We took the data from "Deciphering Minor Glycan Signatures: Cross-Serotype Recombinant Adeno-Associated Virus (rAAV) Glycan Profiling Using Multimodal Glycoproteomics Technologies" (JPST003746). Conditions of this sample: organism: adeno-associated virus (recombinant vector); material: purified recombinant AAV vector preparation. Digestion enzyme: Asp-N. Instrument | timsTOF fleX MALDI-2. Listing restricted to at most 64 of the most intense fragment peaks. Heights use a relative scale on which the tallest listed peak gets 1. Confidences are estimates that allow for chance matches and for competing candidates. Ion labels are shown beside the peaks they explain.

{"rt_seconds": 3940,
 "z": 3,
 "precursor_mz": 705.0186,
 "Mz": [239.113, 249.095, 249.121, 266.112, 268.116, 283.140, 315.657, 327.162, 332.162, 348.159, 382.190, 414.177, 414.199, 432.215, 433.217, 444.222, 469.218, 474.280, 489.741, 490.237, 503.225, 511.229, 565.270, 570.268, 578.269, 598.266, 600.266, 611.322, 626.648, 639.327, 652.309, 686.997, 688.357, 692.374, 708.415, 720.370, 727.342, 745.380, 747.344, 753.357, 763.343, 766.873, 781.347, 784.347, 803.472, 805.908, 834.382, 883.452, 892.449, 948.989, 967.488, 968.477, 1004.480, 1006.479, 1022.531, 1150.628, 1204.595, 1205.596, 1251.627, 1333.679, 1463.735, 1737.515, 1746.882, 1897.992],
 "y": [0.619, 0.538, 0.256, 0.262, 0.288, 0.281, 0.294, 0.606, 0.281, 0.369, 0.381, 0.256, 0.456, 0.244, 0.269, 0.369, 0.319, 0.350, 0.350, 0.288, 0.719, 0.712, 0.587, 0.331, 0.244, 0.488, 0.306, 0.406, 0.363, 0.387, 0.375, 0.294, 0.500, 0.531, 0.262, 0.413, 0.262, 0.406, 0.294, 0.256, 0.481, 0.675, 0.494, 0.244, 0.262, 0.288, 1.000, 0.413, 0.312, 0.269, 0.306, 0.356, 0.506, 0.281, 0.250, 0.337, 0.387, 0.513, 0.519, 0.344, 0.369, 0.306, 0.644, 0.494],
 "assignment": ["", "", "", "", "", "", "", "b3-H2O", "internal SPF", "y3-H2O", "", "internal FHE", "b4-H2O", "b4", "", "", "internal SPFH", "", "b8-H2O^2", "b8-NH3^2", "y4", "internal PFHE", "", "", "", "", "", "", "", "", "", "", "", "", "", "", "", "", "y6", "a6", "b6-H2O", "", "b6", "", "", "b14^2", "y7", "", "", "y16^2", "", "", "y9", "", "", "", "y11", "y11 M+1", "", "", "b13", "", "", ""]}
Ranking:
1. DTKSYWKSLGISPFHEFA (99%)
Modifications: none; Formula: C100H141N23O28; Monoisotopic mass: 2112.0316 Da; Precursor error: +1.1 ppm; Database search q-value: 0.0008; Neutral mass: 2112.034 Da; Cleavage: one end was not made by the enzyme